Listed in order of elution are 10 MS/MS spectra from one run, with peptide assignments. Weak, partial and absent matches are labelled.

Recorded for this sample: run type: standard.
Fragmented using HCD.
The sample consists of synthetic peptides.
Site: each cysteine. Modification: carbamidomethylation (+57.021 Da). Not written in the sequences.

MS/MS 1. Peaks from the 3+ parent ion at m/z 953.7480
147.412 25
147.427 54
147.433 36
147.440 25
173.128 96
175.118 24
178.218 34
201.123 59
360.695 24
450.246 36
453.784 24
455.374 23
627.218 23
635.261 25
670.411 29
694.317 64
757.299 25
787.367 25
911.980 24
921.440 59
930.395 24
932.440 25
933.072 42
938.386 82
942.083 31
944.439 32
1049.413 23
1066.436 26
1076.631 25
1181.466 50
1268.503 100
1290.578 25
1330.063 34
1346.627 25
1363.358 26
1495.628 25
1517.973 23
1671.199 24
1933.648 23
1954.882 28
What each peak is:
y1 +R: 175.118
y3 +FQ: 450.246
y5 +ED: 694.317
y7 +DE: 938.386
y8 +Q: 1066.436
y9 +D: 1181.466
y10 +S: 1268.503
y13²⁺ +SGT: 757.299
y23²⁺: 1330.063
b2 +TV: 201.123
b6: 670.411
b12: 1346.627
y8-NH3: 1049.413
b15-H2O²⁺: 787.367
a2: 173.128
Ranked matches:
  TVLEKVSEESDESGTSDQDEEDFQR [0.90]

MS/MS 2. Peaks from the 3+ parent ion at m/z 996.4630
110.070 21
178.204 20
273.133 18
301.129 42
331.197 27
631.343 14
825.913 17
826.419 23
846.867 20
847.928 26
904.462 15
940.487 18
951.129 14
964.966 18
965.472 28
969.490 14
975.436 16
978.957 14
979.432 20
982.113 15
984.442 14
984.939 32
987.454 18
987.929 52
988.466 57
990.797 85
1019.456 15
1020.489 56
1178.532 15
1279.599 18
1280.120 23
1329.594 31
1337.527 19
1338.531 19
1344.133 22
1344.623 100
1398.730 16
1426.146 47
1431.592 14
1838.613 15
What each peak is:
y3 +PSK: 331.197
y9: 1020.489
y14²⁺: 825.913
y22²⁺: 1279.599
y23²⁺ +E: 1344.133
b2 +HY: 301.129
b11: 1337.527
b16²⁺: 984.442
b16-H2O²⁺: 975.436
a2: 273.133
parent-NH3³⁺: 990.797
internal-PKEYL: 631.343
immonium H: 110.070
y14²⁺ iso1: 826.419
b16²⁺ iso1: 984.939
b11 iso1: 1338.531
Ranked matches:
  HYEGEQYTSNQPKEYLPYSLDNPSK [0.60]

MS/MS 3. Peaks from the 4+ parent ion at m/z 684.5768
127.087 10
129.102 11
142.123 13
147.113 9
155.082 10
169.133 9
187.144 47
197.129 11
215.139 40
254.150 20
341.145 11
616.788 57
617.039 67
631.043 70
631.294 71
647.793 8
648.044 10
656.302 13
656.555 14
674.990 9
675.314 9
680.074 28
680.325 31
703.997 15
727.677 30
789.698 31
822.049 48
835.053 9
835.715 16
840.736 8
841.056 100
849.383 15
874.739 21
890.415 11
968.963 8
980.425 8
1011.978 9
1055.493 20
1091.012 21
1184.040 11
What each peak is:
y1 +K: 147.113
y7: 849.383
y8 +M: 980.425
y15²⁺: 890.415
y18²⁺ +SGV: 1011.978
y18³⁺: 674.990
y19²⁺ +S: 1055.493
y19³⁺: 703.997
y20²⁺ +A: 1091.012
y20³⁺: 727.677
y22²⁺ +GE: 1184.040
y22³⁺: 789.698
y23³⁺ +P: 822.049
y23⁴⁺: 616.788
y24³⁺ +G: 841.056
y24⁴⁺: 631.043
y25³⁺ +T: 874.739
y25⁴⁺: 656.302
b2 +LT: 215.139
y1-H2O: 129.102
b2-H2O: 197.129
b3-H2O: 254.150
a2: 187.144
parent-H2O⁴⁺: 680.074
parent-NH3⁴⁺: 680.325
internal-GP-CO: 127.087
internal-GP: 155.082
internal-GPGE: 341.145
y23⁴⁺ iso1: 617.039
y24⁴⁺ iso1: 631.294
y25⁴⁺ iso1: 656.555
Ranked matches:
  LTGPGEASSGVGHSLKNYMEEDESLK [0.90]

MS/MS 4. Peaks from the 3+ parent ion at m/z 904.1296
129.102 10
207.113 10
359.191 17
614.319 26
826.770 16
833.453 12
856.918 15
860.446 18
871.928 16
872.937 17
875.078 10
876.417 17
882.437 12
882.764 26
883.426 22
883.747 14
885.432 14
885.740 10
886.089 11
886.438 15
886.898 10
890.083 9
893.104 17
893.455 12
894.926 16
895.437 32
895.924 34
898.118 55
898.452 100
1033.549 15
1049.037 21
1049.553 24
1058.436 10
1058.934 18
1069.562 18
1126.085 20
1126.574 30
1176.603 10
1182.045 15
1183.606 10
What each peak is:
y3 +PDK: 359.191
y6 +PGT: 614.319
y15²⁺: 833.453
y19²⁺: 1033.549
y23³⁺: 826.770
y24³⁺ +T: 860.446
b15²⁺: 856.918
b19²⁺: 1049.037
b21²⁺ +PG: 1126.085
b22²⁺ +T: 1176.603
y1-H2O: 129.102
parent-H2O³⁺: 898.118
parent-NH3³⁺: 898.452
Ranked matches:
  MTNLNASQANHRNFILTGIPGTPDK [0.90]

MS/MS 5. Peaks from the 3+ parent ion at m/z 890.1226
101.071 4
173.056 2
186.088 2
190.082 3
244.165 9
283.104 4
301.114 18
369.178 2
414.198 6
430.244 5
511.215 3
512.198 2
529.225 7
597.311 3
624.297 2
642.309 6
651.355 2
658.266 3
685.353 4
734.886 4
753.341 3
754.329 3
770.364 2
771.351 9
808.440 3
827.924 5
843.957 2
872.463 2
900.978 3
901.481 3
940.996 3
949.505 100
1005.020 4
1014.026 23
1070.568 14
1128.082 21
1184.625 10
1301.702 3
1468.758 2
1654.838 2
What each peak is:
y2 +PK: 244.165
y3 +W: 430.244
y12: 1301.702
y12²⁺: 651.355
y15²⁺ +SAR: 808.440
y16²⁺ +A: 843.957
y17²⁺ +G: 872.463
y18²⁺ +G: 900.978
y19²⁺ +P: 949.505
y20²⁺ +E: 1014.026
y21²⁺ +L: 1070.568
y22²⁺ +D: 1128.082
y23²⁺ +L: 1184.625
b2 +DG: 173.056
b3 +Q: 301.114
b4 +L: 414.198
b5 +D: 529.225
b6 +L: 642.309
b7 +E: 771.351
y19-NH3²⁺: 940.996
y20-H2O²⁺: 1005.020
b3-H2O: 283.104
b5-H2O: 511.215
b5-NH3: 512.198
b6-H2O: 624.297
b7-H2O: 753.341
b7-NH3: 754.329
internal-GQ: 186.088
immonium Q: 101.071
y18²⁺ iso1: 901.481
Ranked matches:
  DGQLDLEPGGASARPPPPQGAQVWPK [0.99]

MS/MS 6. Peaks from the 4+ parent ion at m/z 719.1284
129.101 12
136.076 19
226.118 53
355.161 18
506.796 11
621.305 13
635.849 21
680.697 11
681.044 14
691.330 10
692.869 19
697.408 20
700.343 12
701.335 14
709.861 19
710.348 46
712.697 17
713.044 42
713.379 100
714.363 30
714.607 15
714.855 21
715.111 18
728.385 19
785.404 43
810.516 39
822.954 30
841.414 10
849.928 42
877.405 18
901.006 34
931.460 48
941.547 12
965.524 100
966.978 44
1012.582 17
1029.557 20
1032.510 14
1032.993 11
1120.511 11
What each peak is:
y11²⁺: 635.849
y12²⁺ +N: 692.869
y13²⁺ +A: 728.385
y14²⁺ +N: 785.404
y15²⁺ +E: 849.928
y16²⁺ +Y: 931.460
y16³⁺: 621.305
y17²⁺ +A: 966.978
y18²⁺ +M: 1032.510
b8: 810.516
b9 +M: 941.547
b10 +A: 1012.582
b10²⁺: 506.796
b13²⁺ +YEN: 709.861
y1-H2O: 129.101
y15-NH3²⁺: 841.414
immonium Y: 136.076
Ranked matches:
  AGKVIVELMAYENANPECQSAIKPLK [0.90]

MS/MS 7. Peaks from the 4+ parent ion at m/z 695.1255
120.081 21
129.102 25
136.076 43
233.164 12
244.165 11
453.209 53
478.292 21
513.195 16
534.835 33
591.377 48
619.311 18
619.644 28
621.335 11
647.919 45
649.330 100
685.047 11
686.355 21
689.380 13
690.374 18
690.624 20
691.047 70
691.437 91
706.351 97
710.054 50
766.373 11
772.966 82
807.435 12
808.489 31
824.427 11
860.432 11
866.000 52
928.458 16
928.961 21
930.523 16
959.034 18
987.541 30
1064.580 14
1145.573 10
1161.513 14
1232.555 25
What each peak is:
y8²⁺: 478.292
y9²⁺ +L: 534.835
y10²⁺ +L: 591.377
y11²⁺ +L: 647.919
y12²⁺ +S: 691.437
y13²⁺ +Y: 772.966
y14²⁺ +A: 808.489
y15²⁺ +D: 866.000
y16²⁺ +E: 930.523
y17²⁺ +G: 959.034
y18²⁺ +G: 987.541
y19³⁺ +P: 691.047
y20²⁺ +G: 1064.580
y20³⁺: 710.054
y1-H2O: 129.102
b7-H2O: 689.380
parent-H2O⁴⁺: 690.624
immonium Y: 136.076
Ranked matches:
  ERPAPVGPGGEDAYSLLLRPQLGTRK [0.90]

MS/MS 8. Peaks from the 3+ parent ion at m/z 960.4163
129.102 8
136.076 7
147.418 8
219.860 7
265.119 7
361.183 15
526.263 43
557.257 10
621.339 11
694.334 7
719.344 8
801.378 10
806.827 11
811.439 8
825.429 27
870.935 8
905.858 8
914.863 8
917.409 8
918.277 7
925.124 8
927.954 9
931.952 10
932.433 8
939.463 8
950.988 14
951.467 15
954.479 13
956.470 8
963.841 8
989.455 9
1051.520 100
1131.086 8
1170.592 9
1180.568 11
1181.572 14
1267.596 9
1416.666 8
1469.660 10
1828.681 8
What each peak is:
y3 +GER: 361.183
y5 +FL: 621.339
y7 +GF: 825.429
y8 +E: 954.479
y9 +P: 1051.520
y9²⁺: 526.263
y10 +E: 1180.568
y11 +S: 1267.596
y13 +SD: 1469.660
b5: 557.257
b7 +PF: 801.378
b9 +ST: 989.455
b15²⁺: 806.827
b17²⁺ +SE: 914.863
b17-H2O²⁺: 905.858
y10 iso1: 1181.572
Ranked matches:
  DPKDTPFSTCSSSSDSEPEGFFLGER [0.90]

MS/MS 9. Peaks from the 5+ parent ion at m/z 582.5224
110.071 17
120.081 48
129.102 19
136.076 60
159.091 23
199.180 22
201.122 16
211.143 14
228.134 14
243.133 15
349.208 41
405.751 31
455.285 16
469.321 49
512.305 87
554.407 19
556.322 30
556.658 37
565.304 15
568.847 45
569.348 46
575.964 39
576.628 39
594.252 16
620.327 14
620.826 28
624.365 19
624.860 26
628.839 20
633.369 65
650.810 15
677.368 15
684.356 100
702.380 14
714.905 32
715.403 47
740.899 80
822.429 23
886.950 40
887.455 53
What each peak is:
y6²⁺: 349.208
y7²⁺ +L: 405.751
y8²⁺ +V: 455.285
y9²⁺ +N: 512.305
y10²⁺ +L: 568.847
y11²⁺ +E: 633.369
y12²⁺ +Y: 714.905
b11²⁺: 620.327
b12²⁺ +Q: 684.356
b13²⁺ +L: 740.899
b14²⁺ +Y: 822.429
b15²⁺ +E: 886.950
y11-H2O²⁺: 624.365
y11-NH3²⁺: 624.860
internal-LP: 211.143
internal-LN: 228.134
internal-EL: 243.133
immonium H: 110.071
immonium Y: 136.076
y10²⁺ iso1: 569.348
y12²⁺ iso1: 715.403
b15²⁺ iso1: 887.455
Ranked matches:
  SRPGLYSHLLDQLYELNVLPPTARR [0.90]

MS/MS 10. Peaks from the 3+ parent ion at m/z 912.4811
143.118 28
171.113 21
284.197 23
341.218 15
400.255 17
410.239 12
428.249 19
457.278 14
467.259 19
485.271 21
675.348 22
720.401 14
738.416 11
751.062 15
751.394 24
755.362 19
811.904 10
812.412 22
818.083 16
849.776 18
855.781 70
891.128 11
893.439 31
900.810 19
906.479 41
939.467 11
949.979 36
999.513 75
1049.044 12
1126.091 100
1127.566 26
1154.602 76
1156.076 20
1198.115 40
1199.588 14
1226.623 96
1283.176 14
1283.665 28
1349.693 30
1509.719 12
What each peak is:
y8: 939.467
y12: 1349.693
y12²⁺: 675.348
y13 +C: 1509.719
y13²⁺: 755.362
y14²⁺ +L: 811.904
y15²⁺ +Y: 893.439
y16²⁺ +L: 949.979
y17²⁺ +V: 999.513
y18²⁺ +V: 1049.044
y20²⁺ +PG: 1126.091
y21²⁺ +G: 1154.602
y22²⁺ +S: 1198.115
y23²⁺ +G: 1226.623
y23³⁺: 818.083
y24²⁺ +L: 1283.176
y24³⁺: 855.781
b2 +GL: 171.113
b3 +L: 284.197
b4 +G: 341.218
b5 +S: 428.249
b6 +G: 485.271
b9 +PGV: 738.416
b5-H2O: 410.239
b6-H2O: 467.259
b9-H2O: 720.401
a2: 143.118
a5: 400.255
a6: 457.278
parent-H2O³⁺: 906.479
Ranked matches:
  GLLGSGPGVVLYLCPEALCGQTFAKK [0.99]